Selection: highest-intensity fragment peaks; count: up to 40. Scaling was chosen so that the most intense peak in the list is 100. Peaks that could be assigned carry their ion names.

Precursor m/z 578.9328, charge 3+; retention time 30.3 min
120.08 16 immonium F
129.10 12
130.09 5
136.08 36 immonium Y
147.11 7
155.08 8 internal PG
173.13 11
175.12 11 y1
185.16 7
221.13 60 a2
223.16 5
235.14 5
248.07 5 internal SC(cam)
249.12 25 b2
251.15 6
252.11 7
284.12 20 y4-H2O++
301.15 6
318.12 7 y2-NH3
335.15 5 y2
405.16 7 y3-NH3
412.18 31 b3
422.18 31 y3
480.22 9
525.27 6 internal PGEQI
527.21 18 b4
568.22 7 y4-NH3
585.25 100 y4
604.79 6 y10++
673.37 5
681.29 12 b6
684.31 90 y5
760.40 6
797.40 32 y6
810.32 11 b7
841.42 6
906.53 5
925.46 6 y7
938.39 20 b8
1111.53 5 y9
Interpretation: TFYDPGEQIVYSC(cam)R
How sure: 0.99
Modifications: carbamidomethylation on C13; Molecular formula: C77H111N19O25S; Calculated monoisotopic mass: 1733.7719 Da; Neutral mass: 1733.777 Da; Stretches of unproven order: T1-F2

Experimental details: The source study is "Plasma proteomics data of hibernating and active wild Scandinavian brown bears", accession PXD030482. The sample derives from Ursus arctos arctos. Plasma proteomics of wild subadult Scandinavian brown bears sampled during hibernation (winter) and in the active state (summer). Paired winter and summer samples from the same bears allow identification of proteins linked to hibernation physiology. Enzyme used for proteolysis: trypsin. Instrument: Q Exactive HF (fragmentation by HCD).